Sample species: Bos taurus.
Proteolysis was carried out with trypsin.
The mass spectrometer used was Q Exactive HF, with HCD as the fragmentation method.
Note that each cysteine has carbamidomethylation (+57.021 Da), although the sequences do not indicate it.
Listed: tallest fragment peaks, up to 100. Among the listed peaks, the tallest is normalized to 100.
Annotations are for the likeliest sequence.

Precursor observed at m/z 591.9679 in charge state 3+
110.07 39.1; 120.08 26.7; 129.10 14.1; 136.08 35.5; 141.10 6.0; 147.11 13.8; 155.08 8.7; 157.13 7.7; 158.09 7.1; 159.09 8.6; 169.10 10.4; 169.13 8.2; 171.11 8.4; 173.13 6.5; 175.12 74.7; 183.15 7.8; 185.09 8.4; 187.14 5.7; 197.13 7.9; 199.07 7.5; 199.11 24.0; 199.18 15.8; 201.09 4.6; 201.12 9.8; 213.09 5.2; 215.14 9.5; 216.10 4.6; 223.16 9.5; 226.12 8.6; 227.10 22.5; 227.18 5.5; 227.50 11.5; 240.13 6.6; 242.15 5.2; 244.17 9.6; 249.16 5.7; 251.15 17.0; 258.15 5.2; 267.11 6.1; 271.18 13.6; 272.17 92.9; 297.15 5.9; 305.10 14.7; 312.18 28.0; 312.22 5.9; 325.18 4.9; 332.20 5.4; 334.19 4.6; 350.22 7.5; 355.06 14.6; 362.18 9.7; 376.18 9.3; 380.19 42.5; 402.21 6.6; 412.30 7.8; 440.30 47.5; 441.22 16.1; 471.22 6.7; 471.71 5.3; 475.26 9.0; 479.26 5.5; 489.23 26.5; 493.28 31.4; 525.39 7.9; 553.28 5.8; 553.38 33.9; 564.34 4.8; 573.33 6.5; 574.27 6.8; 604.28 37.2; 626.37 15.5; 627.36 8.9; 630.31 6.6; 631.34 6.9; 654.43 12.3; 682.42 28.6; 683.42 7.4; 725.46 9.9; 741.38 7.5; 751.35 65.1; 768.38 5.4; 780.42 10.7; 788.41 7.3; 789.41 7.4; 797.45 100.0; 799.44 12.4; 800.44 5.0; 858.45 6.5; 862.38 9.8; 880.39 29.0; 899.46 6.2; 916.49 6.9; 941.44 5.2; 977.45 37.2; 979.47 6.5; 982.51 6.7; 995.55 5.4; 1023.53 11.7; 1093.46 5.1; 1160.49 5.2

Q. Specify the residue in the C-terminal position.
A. Arginine, written R.

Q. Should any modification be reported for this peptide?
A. Modifications to report: none.

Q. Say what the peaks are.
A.
- y(1) +R, 175.12
- y(2) +H, 312.18
- y(3) +E, 441.22
- y(4) +Y, 604.28
- y(5) +F, 751.35
- y(5)^2, 376.18
- y(6) +E, 880.39
- y(7) +P, 977.45
- y(7)^2, 489.23
- b(4), 440.30
- b(5) +L, 553.38
- b(6) +E, 682.42
- b(7) +D, 797.45
- b(9) +PE, 1023.53
- y(1)-17, 158.09
- y(6)-18, 862.38
- b(2)-17^2, 120.08
- b(7)-17, 780.42
- a(4), 412.30
- a(5), 525.39
- a(6), 654.43
- a(9), 995.55
- VA internal, 171.11
- DP-28 internal, 185.09
- PE-28 internal, 199.11
- DP internal, 213.09
- PE internal, 227.10
- EH internal, 267.11
- Imm-H, 110.07
- Imm-Y, 136.08

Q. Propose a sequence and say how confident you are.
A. {"RVAILEDPEFYEHR": 0.99}

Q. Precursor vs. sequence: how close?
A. Calculation gives m/z 591.9688, hence an error of -1.5 ppm.